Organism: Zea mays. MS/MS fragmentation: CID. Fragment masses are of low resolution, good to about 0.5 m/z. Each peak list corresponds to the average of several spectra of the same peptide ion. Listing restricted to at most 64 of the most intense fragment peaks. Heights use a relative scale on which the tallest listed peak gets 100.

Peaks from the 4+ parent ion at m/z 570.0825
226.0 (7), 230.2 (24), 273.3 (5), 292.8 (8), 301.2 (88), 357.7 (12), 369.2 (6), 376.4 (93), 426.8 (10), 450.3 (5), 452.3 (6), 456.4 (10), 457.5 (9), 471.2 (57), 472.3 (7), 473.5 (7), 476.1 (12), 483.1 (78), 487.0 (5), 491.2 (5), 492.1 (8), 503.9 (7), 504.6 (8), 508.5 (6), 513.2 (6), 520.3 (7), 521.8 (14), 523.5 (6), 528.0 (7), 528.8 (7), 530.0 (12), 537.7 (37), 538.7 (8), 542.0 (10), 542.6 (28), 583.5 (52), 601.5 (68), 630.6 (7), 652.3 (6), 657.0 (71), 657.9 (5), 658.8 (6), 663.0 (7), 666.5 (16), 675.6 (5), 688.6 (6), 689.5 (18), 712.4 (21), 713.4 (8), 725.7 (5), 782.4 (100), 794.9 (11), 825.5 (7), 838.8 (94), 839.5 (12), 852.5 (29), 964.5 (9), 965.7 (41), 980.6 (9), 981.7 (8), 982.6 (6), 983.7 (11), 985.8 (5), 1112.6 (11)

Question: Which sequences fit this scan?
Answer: [+229.1629]-AEGAMYLFPQILLPQK[+229.1629]
Assignment confidence: very high

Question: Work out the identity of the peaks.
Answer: 376.4 [y1], 601.5 [y3], 357.7 [y4 2+], 583.5 [y8 2+], 657.0 [y9 2+], 794.9 [y11 2+], 689.5 [b5], 852.5 [b6], 426.8 [b6 2+], 965.7 [b7], 1112.6 [b8], 782.4 [b12 2+], 838.8 [b13 2+], 273.3 [a1], 301.2 [b1 or y3 2+]

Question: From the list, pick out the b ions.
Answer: b5, b6, b7, b8, b12 and b13.

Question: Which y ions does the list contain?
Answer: y1, y3, y4, y8, y9 and y11.